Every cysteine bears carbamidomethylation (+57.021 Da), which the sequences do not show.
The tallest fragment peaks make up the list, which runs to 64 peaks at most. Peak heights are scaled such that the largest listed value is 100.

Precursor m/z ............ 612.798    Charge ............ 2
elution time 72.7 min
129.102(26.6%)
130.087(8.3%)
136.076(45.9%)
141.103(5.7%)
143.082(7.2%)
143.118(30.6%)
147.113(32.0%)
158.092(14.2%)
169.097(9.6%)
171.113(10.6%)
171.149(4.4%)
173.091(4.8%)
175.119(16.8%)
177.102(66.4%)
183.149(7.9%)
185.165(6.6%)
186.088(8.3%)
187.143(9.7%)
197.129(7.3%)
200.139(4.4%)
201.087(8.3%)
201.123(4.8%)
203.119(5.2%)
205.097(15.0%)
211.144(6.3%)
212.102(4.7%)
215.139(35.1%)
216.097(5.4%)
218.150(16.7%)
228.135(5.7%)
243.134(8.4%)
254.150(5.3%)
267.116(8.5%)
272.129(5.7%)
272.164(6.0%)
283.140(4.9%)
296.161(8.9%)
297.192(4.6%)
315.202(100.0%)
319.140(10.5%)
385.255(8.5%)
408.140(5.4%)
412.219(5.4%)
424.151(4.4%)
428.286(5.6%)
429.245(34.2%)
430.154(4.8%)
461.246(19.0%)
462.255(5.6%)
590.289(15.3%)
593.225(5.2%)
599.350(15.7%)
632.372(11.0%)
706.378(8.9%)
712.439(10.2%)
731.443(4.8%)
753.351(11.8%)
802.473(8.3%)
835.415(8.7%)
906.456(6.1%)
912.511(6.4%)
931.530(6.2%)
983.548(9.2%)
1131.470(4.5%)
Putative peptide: GFNAEDYIPAK
Estimated confidence: confident
Modifications: none
Formula: C56H81N13O18
Intensity explained: 46%
Cleavages seen: 8 of 10
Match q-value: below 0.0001
From protein: 3-oxoacyl-[acyl-carrier-protein] synthase 2 (fabF, Q1LKM3)
Organism: Cupriavidus metallidurans
Precursor neutral mass: 1223.581 Da
Peaks accounted for:
129.102(26.6%) [y1-H2O]
130.087(8.3%) [y1-NH3]
136.076(45.9%) [imm. Y]
141.103(5.7%) [?]
143.082(7.2%) [?]
143.118(30.6%) [?]
147.113(32.0%) [y1]
158.092(14.2%) [?]
169.097(9.6%) [?]
171.113(10.6%) [?]
171.149(4.4%) [?]
173.091(4.8%) [?]
175.119(16.8%) [?]
177.102(66.4%) [a2]
183.149(7.9%) [?]
185.165(6.6%) [?]
186.088(8.3%) [?]
187.143(9.7%) [?]
197.129(7.3%) [?]
200.139(4.4%) [y2-H2O]
201.087(8.3%) [?]
201.123(4.8%) [y2-NH3]
203.119(5.2%) [?]
205.097(15.0%) [b2]
211.144(6.3%) [?]
212.102(4.7%) [?]
215.139(35.1%) [?]
216.097(5.4%) [?]
218.150(16.7%) [y2]
228.135(5.7%) [?]
243.134(8.4%) [?]
254.150(5.3%) [?]
267.116(8.5%) [?]
272.129(5.7%) [?]
272.164(6.0%) [?]
283.140(4.9%) [?]
296.161(8.9%) [?]
297.192(4.6%) [y3-H2O]
315.202(100.0%) [y3]
319.140(10.5%) [b3]
385.255(8.5%) [?]
408.140(5.4%) [EDY internal]
412.219(5.4%) [?]
424.151(4.4%) [?]
428.286(5.6%) [y4]
429.245(34.2%) [?]
430.154(4.8%) [NAED internal]
461.246(19.0%) [?]
462.255(5.6%) [?]
590.289(15.3%) [?]
593.225(5.2%) [?]
599.350(15.7%) [?]
632.372(11.0%) [?]
706.378(8.9%) [y6]
712.439(10.2%) [?]
731.443(4.8%) [?]
753.351(11.8%) [?]
802.473(8.3%) [?]
835.415(8.7%) [y7]
906.456(6.1%) [y8]
912.511(6.4%) [?]
931.530(6.2%) [?]
983.548(9.2%) [?]
1131.470(4.5%) [?]

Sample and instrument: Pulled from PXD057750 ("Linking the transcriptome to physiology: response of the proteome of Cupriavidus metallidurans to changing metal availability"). Sample source (organism): Cupriavidus metallidurans CH34. The sample: medium: Tris-buffered mineral salt medium with sodium gluconate. Proteins were subjected to digestion with trypsin. Spectra from Orbitrap Exploris 480, fragmentation method HCD.